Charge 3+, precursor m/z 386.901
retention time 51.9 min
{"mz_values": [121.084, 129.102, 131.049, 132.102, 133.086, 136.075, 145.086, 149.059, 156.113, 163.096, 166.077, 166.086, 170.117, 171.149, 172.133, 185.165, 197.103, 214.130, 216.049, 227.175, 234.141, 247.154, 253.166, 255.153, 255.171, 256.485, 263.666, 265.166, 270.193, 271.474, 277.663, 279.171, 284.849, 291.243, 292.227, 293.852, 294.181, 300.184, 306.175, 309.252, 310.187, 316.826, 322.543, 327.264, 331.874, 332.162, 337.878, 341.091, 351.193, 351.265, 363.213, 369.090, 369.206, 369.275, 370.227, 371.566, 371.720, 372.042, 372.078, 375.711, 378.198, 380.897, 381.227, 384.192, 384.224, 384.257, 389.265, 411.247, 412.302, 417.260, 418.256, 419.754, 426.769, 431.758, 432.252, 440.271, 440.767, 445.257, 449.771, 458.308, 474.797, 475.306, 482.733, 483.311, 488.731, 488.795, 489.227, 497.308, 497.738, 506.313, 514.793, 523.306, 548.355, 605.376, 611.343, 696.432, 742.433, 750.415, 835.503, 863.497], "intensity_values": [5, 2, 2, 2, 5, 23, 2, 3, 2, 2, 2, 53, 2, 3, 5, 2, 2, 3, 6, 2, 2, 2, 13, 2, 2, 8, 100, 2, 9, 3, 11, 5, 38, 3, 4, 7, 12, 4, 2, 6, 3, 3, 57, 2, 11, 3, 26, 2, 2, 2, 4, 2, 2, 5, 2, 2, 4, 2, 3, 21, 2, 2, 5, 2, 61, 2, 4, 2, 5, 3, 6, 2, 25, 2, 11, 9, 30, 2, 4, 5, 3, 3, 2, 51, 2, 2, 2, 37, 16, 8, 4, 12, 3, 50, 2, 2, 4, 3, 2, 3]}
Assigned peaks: 166.086 y1 +F, 279.171 y2 +L, 548.355 y4 +RL, 605.376 y5 +G, 742.433 y6 +H, 371.720 y6^2+, 445.257 y7^2+ +F, 523.306 y8^2+ +R, 270.193 b2 +LR, 417.260 b3 +F, 277.663 b4^2+ +H, 611.343 b5 +G, 306.175 b5^2+, 384.224 b6^2+ +R, 440.767 b7^2+ +L, 497.308 b8^2+ +L, 514.793 y8-NH3^2+, 253.166 b2-NH3, 750.415 b6-NH3, 375.711 b6-NH3^2+, 863.497 b7-NH3, 431.758 b7-H2O^2+, 432.252 b7-NH3^2+, 488.795 b8-NH3^2+, 389.265 a3, 380.897 p-H2O^3+, 381.227 p-NH3^3+
What it could be:
1. LRFHGRLLF, 0.99
Matched intensity: 39% | Backbone bonds with an ion: 8 of 8 | Protein match: BTB/POZ domain-containing adapter for CUL3-mediated RhoA degradation protein 1 (KCTD13, Q8WZ19) | Protein's organism: Homo sapiens | Residues whose order the peaks leave open: none

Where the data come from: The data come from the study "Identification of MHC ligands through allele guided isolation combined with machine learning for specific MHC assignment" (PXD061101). The sample under study is from Homo sapiens. The spectra come from peptides that were not subjected to protease digestion. Instrument used: Q Exactive. Fragmentation used: HCD.